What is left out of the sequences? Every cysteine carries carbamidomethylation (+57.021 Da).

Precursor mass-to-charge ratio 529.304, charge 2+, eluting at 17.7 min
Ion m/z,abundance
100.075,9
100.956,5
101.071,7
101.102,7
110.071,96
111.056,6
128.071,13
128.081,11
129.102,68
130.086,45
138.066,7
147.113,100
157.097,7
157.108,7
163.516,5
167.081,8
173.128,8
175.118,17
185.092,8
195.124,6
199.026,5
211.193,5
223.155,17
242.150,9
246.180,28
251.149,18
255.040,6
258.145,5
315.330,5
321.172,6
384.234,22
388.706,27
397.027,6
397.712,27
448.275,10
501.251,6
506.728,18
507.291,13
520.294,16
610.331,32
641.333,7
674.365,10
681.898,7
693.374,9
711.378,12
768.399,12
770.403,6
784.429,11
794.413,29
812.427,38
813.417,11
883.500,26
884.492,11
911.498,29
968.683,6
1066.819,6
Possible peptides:
1) RGAVPETTVK: very high, 99%
PTMs: none
Chemical formula: C45H80N14O15
Explained intensity: 54%
Protein: Stress-associated endoplasmic reticulum protein (Mp_1g06460, A0AAF6AM72)
Location: 22-31
Species: Marchantia polymorpha
Observed mass: 1056.593 Da
Residues the ladder does not order: R1-V4, P5-E6
Peaks accounted for: 129.10: y1-H2O, 130.09: y1-NH3, 147.11: y1, 246.18: y2, 384.23: b4, 397.71: b8-H2O^2, 448.28: y4, 520.29: parent-H2O^2, 610.33: b6, 674.37: y6, 693.37: b7-H2O, 711.38: b7, 784.43: a8, 794.41: b8-H2O, 812.43: b8, 883.50: a9, 911.50: b9

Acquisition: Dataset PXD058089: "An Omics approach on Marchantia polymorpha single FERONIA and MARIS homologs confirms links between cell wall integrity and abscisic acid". The biological source of the sample is Marchantia polymorpha. The sample: run type: fraction series; material: thallus with rhizoids; pooled conditions: Tak-1, Tak-2, Mpfer-1, Mpmri-1; extract: strong cation exchange fractionation; fraction: SCX fraction 8. The proteins had been digested by trypsin. The peptide ions were fragmented by HCD; the mass spectrometer was Q Exactive Plus.